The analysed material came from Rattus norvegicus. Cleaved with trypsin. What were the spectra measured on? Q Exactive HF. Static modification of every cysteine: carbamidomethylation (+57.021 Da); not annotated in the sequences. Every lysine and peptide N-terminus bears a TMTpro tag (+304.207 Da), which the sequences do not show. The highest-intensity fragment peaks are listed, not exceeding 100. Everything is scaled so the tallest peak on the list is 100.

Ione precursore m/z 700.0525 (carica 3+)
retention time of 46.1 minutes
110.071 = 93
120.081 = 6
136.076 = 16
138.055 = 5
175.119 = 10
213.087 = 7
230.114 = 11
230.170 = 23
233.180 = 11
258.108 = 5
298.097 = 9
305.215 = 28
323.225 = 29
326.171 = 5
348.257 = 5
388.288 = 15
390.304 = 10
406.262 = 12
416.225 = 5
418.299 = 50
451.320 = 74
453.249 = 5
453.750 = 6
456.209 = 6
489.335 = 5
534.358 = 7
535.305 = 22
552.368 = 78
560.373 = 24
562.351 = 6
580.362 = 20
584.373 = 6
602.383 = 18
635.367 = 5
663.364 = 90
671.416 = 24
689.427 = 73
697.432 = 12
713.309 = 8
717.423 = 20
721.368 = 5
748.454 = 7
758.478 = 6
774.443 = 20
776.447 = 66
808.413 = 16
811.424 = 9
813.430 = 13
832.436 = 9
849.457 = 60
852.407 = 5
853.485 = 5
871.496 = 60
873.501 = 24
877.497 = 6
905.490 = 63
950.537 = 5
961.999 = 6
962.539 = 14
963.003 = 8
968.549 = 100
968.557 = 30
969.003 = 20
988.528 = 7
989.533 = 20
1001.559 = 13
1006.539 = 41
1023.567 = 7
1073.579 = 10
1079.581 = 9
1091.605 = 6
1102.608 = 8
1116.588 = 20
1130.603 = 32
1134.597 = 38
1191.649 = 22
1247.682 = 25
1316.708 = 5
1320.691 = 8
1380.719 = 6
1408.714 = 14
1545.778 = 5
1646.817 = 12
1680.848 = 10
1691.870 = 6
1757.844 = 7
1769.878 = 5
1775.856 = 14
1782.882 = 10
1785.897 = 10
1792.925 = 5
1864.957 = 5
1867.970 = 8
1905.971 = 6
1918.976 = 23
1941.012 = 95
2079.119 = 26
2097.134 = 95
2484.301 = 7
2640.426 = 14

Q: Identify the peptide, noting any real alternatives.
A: LPSVGDQEPPGHEK, 99%

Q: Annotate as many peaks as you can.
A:
- imm(H), 110.071
- tag ion, 305.215
- a1, 390.304
- b1, 418.299
- y1, 451.320
- int. PSVGD, 456.209
- y2-H2O, 562.351
- y2, 580.362
- b3-H2O, 584.373
- b3, 602.383
- y3, 717.423
- b5, 758.478
- y4, 774.443
- y5-H2O, 853.485
- y5, 871.496
- b6, 873.501
- y6-H2O, 950.537
- y6, 968.549
- b7, 1001.559
- y7-H2O, 1079.581
- a8, 1102.608
- b8, 1130.603
- y13, 1680.848

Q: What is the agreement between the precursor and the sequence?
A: Error in ppm: +0.2 (calculated m/z 700.0523).